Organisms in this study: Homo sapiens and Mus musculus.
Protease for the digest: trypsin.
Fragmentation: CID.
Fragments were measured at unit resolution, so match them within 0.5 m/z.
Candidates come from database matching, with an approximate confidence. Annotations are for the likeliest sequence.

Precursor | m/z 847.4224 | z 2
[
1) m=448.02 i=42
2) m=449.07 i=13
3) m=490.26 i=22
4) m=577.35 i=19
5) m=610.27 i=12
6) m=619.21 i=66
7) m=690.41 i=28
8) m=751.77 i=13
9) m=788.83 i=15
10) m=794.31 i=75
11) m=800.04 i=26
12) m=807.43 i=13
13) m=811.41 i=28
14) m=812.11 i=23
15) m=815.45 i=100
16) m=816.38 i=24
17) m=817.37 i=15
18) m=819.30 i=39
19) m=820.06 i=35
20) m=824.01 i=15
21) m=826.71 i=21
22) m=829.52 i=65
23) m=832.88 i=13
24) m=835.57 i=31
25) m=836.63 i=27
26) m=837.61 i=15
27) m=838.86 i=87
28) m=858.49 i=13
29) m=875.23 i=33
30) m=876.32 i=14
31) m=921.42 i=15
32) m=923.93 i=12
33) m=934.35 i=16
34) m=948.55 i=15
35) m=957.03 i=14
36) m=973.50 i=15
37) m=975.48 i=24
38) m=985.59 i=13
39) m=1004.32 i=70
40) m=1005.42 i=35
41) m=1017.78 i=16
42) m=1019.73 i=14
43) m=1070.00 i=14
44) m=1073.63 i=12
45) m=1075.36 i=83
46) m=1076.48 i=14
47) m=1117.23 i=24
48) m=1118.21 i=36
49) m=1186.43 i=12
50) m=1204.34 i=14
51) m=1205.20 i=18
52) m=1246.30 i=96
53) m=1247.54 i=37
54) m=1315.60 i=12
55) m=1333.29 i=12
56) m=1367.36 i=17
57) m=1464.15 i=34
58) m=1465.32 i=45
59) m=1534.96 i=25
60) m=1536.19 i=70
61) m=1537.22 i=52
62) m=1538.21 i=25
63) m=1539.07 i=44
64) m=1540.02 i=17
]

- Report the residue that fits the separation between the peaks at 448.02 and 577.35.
  The step is 129.33; glutamate (E) has residue mass 129.04 and matches it.

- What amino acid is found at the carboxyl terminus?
  Residue: arginine (R).

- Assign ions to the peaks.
  448.02 is y3 +SWR, 577.35 is y4 +E, 875.23 is y7 +NAI, 1004.32 is y8 +E, 1075.36 is y9 +A, 1204.34 is y10 +E, 1367.36 is y11 +Y, 490.26 is b2 +(tmt)-PY, 619.21 is b3 +E, 819.30 is b5 +AE, 1117.23 is b8 +NAI, 1246.30 is b9 +E, 1186.43 is y10-H2O, 1315.60 is b10-H2O, 690.41 is y5 or b4, 449.07 is y3 13C, 876.32 is y7 13C, 1005.42 is y8 13C, 1076.48 is y9 13C

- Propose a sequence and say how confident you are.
  (tmt)-PYEAENAIESWR, probability 99%

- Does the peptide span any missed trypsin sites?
  There are none.